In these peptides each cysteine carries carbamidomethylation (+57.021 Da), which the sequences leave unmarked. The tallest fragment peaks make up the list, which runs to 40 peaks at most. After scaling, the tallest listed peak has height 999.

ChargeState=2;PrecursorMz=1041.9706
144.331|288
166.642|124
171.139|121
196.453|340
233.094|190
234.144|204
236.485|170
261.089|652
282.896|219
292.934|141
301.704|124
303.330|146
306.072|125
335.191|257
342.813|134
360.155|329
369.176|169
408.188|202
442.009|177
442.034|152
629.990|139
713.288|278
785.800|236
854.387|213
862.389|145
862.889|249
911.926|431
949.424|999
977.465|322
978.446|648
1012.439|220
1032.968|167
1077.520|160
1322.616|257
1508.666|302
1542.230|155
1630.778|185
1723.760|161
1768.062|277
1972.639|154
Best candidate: MEVSQGESSAKPAAEDMTSK (highly likely)
Mods: none; Formula: C83H139N23O35S2; Theoretical neutral mass: 2081.9245 Da; Intensity explained: 47%; Cleavages seen: 8 of 19; Protein match: type I protein arginine methyltransferase (PRMT1, A0A671YIK0); Location: 8-27; Organism: Sparus aurata; Residues whose order the peaks leave open: M1-E2, S4-Q5, G6-E7, S8-A10, P12-M17, S19-K20
Peaks accounted for: {"234.144": "y2", "335.191": "y3", "949.424": "y9", "1077.520": "y10", "1322.616": "y13", "1508.666": "y15", "1723.760": "y17", "862.389": "y17++", "911.926": "y18++", "261.089": "b2", "360.155": "b3", "233.094": "a2", "1032.968": "precursor-H2O++", "369.176": "internal PAAE", "862.889": "y17++ iso1"}

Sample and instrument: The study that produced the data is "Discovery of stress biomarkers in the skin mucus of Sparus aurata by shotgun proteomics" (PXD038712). Organism: Sparus aurata. The sample: material: skin mucus; treatment: hypoxia. The protein sample was treated with trypsin for digestion. The experiment used Q Exactive as its mass spectrometer.